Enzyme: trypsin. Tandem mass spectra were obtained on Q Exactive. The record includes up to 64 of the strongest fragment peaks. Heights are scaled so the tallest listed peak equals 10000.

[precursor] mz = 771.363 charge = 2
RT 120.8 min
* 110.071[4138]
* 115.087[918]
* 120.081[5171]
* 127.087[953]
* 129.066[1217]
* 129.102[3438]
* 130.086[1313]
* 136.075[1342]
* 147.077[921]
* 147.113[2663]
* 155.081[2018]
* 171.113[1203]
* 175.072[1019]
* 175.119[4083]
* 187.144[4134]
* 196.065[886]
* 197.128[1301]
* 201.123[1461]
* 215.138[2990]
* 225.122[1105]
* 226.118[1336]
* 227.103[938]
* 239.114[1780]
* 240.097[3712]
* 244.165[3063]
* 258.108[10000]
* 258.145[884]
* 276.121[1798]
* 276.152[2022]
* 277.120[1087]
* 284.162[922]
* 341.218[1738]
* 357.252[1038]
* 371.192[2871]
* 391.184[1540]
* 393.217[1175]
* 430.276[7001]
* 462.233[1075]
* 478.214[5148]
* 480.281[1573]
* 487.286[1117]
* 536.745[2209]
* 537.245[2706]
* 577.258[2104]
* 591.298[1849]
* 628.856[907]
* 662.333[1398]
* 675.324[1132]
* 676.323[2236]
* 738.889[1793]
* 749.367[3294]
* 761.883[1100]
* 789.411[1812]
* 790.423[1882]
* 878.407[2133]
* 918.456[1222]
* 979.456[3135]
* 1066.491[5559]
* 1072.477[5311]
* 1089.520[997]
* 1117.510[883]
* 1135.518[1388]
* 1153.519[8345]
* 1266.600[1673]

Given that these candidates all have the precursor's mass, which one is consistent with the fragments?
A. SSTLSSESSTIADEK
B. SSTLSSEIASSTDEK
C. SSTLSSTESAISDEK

Candidate C. Matched b and y fragment ions: 10 for A, 10 for B and 15 for C.

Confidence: 0.99
Identified fragments:
258.108 b3-H2O
1153.519 y11
1066.491 y10
478.214 y4
187.144 int. TL-CO
129.102 y1-H2O
749.367 y7
979.456 y9
215.138 int. TL
371.192 b4-H2O
147.113 y1
878.407 y8
577.258 y11 2+
276.152 y2
591.298 y5
276.121 b3
1266.600 y12
391.184 y3
201.123 int. LS
662.333 y6
1135.518 y11-H2O
130.086 y1-NH3
197.128 int. TL-H2O
675.324 y13-H2O 2+
175.072 b2
147.077 a2
258.145 y2-H2O